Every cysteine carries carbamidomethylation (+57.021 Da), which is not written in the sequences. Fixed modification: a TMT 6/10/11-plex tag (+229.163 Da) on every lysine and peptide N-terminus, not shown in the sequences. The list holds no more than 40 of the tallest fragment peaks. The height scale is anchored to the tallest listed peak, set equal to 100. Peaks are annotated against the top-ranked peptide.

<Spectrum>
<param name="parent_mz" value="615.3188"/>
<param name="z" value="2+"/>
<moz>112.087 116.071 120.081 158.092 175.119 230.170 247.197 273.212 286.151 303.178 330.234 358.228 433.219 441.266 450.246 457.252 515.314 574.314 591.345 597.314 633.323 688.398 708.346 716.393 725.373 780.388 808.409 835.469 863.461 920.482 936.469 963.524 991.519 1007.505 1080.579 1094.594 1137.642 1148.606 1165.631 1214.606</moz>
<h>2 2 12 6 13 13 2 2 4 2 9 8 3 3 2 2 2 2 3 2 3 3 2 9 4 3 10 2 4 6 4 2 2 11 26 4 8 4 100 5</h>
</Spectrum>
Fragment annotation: y1 +R = 175.12 | y3 +GA = 303.18 | y4 +F = 450.25 | y5 +F = 597.31 | y6 +Q = 725.37 | b1 +Q = 358.23 | b3 +M(+15.99)Q = 633.32 | b4 +F = 780.39 | y1-NH3 = 158.09 | y3-NH3 = 286.15 | y4-NH3 = 433.22 | y6-NH3 = 708.35 | y7-CH4SO = 808.41 | b2-CH4SO = 441.27 | b4-CH4SO = 716.39 | b5-CH4SO = 863.46 | b6-CH4SO = 920.48 | b7-CH4SO = 991.52 | a1 = 330.23 | Imm-R-NH3 = 112.09 | Imm-F = 120.08 | tag ion = 230.17
Putative IDs: {"QM(+15.99)QFFGAR": "very strong"}
Modifications: oxidation on M2; Chemical formula: C52[13C]4H85N14[15N]O14S; Theoretical neutral mass: 1228.6226 Da; Error: +0.4 ppm; Bond coverage: 6 of 7; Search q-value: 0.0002; Source protein: Formate acetyltransferase (pflB, Q99WZ7); Precursor neutral mass: 1228.623 Da; Residues whose order the peaks leave open: G6-A7

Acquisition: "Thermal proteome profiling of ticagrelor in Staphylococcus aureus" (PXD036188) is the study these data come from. The sample analysed here came from Staphylococcus aureus. The sample: tmt mix: ticagrelor doses and temperatures (2D thermal proteome profiling). Proteins were proteolysed with trypsin. Instrument for these spectra: Q Exactive.